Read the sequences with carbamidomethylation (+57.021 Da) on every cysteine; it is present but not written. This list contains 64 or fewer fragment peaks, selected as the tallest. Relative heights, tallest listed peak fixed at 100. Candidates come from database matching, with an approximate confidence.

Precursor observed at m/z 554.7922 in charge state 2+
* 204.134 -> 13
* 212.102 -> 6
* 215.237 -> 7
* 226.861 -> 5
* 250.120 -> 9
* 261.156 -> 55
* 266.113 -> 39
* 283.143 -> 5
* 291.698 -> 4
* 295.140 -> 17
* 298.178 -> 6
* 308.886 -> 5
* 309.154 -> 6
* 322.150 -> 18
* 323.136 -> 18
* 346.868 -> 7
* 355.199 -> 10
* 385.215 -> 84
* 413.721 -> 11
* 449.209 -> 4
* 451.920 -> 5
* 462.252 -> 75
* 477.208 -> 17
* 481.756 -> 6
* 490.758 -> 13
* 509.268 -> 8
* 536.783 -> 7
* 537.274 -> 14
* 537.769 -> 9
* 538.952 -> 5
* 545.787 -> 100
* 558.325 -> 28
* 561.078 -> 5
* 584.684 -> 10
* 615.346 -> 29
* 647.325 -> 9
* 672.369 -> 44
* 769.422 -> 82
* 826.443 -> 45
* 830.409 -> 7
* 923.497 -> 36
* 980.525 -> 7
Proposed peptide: QGPGPGGPK(lac)GGK - 90%
Modifications: lactylation on K9 | Elemental formula: C47H77N15O16 | Calculated monoisotopic mass: 1107.5673 Da | Backbone bonds with an ion: 9 of 11 | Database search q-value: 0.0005 | Measured neutral mass: 1107.570 Da
Assignments:
204.134: y2
212.102: GPG internal
261.156: y3
266.113: b3-NH3
283.143: b3
298.178: PK(lac) internal
309.154: GPGP internal
322.150: b4-H2O
323.136: b4-NH3
355.199: GPK(lac) internal
385.215: y8^2
413.721: y9^2
462.252: y10^2
477.208: b6-NH3
490.758: y11^2
545.787: precursor-H2O^2
558.325: y5
615.346: y6
672.369: y7
769.422: y8
826.443: y9
830.409: b9-H2O
923.497: y10
980.525: y11

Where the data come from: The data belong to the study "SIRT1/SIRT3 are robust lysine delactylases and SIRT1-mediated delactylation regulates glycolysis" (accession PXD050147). Source species: Homo sapiens. Digestion: trypsin. Acquisition: HCD on Q Exactive HF.